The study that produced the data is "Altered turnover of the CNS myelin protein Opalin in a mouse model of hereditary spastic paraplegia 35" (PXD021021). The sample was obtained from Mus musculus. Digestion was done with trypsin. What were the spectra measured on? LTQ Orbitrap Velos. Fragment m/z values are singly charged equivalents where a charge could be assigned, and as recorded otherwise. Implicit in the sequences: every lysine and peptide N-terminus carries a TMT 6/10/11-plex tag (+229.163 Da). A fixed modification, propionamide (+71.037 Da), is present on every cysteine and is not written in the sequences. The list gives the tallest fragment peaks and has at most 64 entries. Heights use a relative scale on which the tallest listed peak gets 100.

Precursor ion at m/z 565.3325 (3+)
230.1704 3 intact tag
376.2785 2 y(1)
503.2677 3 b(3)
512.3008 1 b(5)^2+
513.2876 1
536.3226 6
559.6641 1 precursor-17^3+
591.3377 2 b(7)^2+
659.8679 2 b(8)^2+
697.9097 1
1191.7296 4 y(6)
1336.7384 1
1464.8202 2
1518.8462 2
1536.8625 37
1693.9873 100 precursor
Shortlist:
* ASDYKSAHK | 90%
Modifications: only the fixed ones; Formula: C67[13C]12H127N16[15N]3O21; Mass error: -0.6 ppm; Explained intensity: 69%; Backbone bonds with an ion: 4 of 8; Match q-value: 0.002; Measured neutral mass: 1692.976 Da; Order taken from the database: A1-D3, Y4-K5, S6-A7